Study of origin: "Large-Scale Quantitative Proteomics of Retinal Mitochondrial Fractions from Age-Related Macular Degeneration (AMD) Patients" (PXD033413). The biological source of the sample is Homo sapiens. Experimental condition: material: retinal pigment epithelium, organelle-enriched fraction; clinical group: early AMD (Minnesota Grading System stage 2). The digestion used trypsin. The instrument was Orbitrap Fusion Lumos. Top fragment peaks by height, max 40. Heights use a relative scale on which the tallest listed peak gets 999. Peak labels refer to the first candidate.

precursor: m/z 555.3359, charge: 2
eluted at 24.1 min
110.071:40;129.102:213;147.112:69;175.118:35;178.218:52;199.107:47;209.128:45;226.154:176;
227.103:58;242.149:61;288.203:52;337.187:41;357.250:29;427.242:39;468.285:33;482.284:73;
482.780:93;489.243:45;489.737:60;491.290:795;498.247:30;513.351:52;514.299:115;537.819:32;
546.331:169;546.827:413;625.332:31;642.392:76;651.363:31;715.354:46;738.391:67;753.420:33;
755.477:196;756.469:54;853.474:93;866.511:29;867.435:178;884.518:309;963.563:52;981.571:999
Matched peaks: y1-H2O 129.102, y1 147.112, int PE-CO 199.107, b2-NH3 209.128, b2 226.154, int PE 227.103, b3-H2O 337.187, y3 357.250, b4 468.285, b8++ 482.284, y8-NH3++ 482.780, y8++ 491.290, y4 513.351, prec-H2O++ 546.331, prec-NH3++ 546.827, int PELER 625.332, y5 642.392, b6 753.420, y6 755.477, y7-H2O 866.511, y7 884.518, b8 963.563, y8 981.571
Rank 1: KPELERPIK
Confidence: confident, 99%
Modifications: none
Chemical formula: C50H88N14O14
Calculated monoisotopic mass: 1108.6604 Da
Error: -2.9 ppm
Matched intensity: 80%
Cleavages seen: 7 of 8
Order taken from the database: P7-I8